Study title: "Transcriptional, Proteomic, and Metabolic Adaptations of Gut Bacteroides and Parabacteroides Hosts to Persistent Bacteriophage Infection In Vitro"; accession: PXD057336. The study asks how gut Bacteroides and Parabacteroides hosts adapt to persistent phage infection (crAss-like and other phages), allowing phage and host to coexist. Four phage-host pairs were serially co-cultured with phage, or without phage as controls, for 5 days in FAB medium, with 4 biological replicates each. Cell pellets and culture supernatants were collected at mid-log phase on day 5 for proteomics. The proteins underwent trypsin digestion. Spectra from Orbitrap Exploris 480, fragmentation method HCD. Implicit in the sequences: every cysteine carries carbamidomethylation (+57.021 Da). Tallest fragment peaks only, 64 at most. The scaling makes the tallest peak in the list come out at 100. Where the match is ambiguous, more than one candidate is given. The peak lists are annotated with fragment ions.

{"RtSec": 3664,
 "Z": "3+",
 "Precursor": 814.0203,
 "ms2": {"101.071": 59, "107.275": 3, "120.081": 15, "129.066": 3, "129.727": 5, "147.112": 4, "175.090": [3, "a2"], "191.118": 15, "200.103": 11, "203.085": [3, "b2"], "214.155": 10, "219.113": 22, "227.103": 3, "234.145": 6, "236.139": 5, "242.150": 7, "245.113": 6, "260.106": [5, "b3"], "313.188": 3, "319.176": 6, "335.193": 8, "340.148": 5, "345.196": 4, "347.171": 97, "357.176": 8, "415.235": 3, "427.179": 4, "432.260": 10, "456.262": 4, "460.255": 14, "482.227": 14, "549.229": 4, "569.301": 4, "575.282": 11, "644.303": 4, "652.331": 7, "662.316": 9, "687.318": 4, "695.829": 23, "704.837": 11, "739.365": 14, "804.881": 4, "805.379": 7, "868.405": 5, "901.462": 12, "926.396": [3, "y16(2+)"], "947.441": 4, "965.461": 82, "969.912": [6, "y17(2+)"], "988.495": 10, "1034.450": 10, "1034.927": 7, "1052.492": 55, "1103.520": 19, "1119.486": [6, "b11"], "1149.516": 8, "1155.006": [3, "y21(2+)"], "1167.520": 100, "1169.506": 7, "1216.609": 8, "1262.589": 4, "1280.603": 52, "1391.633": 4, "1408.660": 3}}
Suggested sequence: MAGIESGEIACDDKEAELADCR
Chance of being right: 90%
Mods: only the fixed ones
Theoretical neutral mass: 2439.0352 Da
Mass error: +1.6 ppm
Explained intensity: 3%
Bonds covered: 6 of 21
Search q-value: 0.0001
Probably mixed in: FAQIDSPESGIM(+15.99)TSK/2 at m/z 813.89, with 147.112: y1, 219.113: b2, 234.145: y2, 335.193: y3, 347.171: b3, 460.255: b4, 482.227: y4, 575.282: b5, 652.331: y6, 662.316: b6, 739.365: y7, 868.405: y8, 965.461: y9, 1052.492: y10, 1167.520: y11, 1280.603: y12, 1408.660: y13